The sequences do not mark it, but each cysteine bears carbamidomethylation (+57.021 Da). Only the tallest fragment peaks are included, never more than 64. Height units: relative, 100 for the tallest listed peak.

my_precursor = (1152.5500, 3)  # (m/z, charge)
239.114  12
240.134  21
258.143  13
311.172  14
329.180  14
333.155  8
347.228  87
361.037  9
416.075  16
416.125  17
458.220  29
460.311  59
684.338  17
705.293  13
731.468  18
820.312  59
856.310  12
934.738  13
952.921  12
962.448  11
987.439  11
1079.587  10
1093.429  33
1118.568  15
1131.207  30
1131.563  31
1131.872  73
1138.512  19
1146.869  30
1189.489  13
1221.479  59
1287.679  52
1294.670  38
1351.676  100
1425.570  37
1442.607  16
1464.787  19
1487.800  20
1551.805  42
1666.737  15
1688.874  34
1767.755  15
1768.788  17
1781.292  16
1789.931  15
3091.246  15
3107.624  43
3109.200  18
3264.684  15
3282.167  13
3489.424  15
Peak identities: 347.228 y3+ +LSK, 460.311 y4+ +L, 731.468 y7+ +GTL, 1079.587 y11+, 1294.670 y14+ +GGT, 1351.676 y15+ +G, 1464.787 y16+ +L, 1551.805 y17+ +S, 1688.874 y18+ +H, 1789.931 y19+ +T, 258.143 b2+ +KE, 329.180 b3+ +A, 458.220 b4+ +E, 705.293 b6+ +SC, 820.312 b7+ +D, 1093.429 b9+ +CL, 1221.479 b10+ +Q, 1425.570 b12+ +GF, 1666.737 b14+ +QL, 1767.755 b15+ +T, 952.921 b16++ +H, 1138.512 b21++, 1487.800 y17-CH4SO+, 240.134 b2-H2O+, 311.172 b3-H2O+, 987.439 b17-H2O++, 1131.207 prec-CH4SO+++, 1146.869 prec-NH3+++, 239.114 int(TH), 333.155 int(QGF)
Best candidate: KEAESCDCLQGFQLTHSLGGGTGSGM[+15.9949]GTLLLSK [toss-up]; or KEAESCDCLQGFQLTHSLGGGTGSGM[+15.9949]GTLLISK [toss-up]
Mass alone cannot separate the I and L versions.
Observed mass: 3454.628 Da

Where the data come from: Taxonomy: Homo sapiens. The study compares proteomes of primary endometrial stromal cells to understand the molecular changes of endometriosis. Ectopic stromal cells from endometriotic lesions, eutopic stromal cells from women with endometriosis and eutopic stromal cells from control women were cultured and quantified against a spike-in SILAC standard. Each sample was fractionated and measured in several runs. Sample conditions: material: eutopic endometrial stromal cells; method: SILAC spike-in standard, Q Exactive LC-MS/MS. Protein digestion was performed with trypsin. Precursor fragmentation: HCD.